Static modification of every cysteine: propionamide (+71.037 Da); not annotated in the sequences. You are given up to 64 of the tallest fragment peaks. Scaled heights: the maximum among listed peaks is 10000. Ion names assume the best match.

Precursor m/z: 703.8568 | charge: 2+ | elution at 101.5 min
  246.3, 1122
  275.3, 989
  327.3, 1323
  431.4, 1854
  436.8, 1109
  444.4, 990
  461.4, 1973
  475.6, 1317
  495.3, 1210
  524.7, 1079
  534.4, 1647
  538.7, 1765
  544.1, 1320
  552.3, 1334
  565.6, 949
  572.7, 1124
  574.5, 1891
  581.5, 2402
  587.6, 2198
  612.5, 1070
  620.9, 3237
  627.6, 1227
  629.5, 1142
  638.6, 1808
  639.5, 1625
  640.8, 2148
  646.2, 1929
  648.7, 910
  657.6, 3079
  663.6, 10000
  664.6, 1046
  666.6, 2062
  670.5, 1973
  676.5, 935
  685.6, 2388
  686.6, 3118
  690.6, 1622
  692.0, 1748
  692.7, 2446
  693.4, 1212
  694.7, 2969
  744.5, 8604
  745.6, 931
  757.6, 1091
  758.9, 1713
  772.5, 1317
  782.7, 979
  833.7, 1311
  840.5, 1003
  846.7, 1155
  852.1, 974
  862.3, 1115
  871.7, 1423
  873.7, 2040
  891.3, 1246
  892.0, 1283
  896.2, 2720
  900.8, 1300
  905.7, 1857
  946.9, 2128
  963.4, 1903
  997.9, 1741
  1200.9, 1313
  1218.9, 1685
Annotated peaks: 461.4 is b4, 534.4 is y5, 574.5 is b5, 663.6 is y6, 664.6 is y6 isotope, 744.5 is b7, 745.6 is b7 isotope, 833.7 is y8, 873.7 is b8, 1218.9 is b11
Sequence: FVDVLGLEEESLG
How sure: very low, 30%
Not ruled out: n/a
Observed mass: 1405.699 Da

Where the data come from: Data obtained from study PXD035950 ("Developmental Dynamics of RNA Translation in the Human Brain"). Sample origin: Homo sapiens. Conditions of this sample: material: neurons. Protease: trypsin. Measured on LTQ Orbitrap Velos (CID). Fragment tolerance: 0.5 m/z.